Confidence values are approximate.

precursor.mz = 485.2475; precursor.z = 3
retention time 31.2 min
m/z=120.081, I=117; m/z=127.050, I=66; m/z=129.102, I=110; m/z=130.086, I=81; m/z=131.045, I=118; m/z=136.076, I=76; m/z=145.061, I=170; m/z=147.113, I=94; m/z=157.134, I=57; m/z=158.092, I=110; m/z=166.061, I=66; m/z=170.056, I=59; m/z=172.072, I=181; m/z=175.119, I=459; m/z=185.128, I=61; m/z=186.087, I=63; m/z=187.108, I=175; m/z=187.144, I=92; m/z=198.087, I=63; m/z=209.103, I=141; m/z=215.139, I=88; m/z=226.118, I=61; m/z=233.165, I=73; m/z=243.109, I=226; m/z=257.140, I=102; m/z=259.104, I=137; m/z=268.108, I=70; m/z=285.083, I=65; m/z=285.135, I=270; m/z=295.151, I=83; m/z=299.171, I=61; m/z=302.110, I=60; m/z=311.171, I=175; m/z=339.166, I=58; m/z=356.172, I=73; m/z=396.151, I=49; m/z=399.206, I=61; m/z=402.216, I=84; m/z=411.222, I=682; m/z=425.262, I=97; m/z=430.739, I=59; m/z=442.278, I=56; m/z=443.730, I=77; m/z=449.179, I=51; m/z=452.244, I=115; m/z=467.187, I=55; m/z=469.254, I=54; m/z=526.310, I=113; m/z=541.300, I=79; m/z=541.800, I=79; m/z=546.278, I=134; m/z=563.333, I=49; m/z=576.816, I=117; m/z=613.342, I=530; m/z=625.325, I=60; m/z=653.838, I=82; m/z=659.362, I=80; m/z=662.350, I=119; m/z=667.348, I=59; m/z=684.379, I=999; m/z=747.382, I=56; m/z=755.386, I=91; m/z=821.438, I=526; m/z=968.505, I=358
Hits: {"[Carbamyl]-SGNALFHASTLHR": "confident"}
Modifications: carbamylation on the N-terminus
Elemental formula: C62H96N22O19
Mass error: -1.1 ppm
Share of listed intensity explained: 73%
Protein match: Eukaryotic translation initiation factor 3 subunit A (EIF3A, Q14152)
Position in protein: 286-298
Measured neutral mass: 1452.721 Da
Peak identities:
120.081  Imm-F
131.045  b1
157.134  internal AL-28
158.092  y1-17
170.056  b2-18
172.072  internal GN
175.119  y1
185.128  internal AL
186.087  internal NA
187.144  internal TL-28
209.103  internal HA
215.139  internal TL
243.109  internal GNA
257.140  internal FH-28
285.083  b3-17
285.135  internal FH
295.151  y2-17
299.171  internal NAL
302.110  b3
356.172  internal FHA
402.216  y7-18^2+
411.222  y7^2+
425.262  y3
469.254  internal ALFH
526.310  y4
541.300  y9^2+
541.800  y9^2+ 13C
576.816  y10^2+
613.342  y5
625.325  y11-17^2+
653.838  y12-17^2+
662.350  y12^2+
667.348  y6-17
684.379  y6
821.438  y7
968.505  y8

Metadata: The sample derives from Homo sapiens. Experimental condition: clinical group: histologically normal; time: adult; material: monocytes; extract: basic reversed-phase peptide fractionation; method: basic reversed-phase fractionation, LTQ Orbitrap Elite; fraction: 27. The digesting enzyme was trypsin. Ions fragmented via HCD.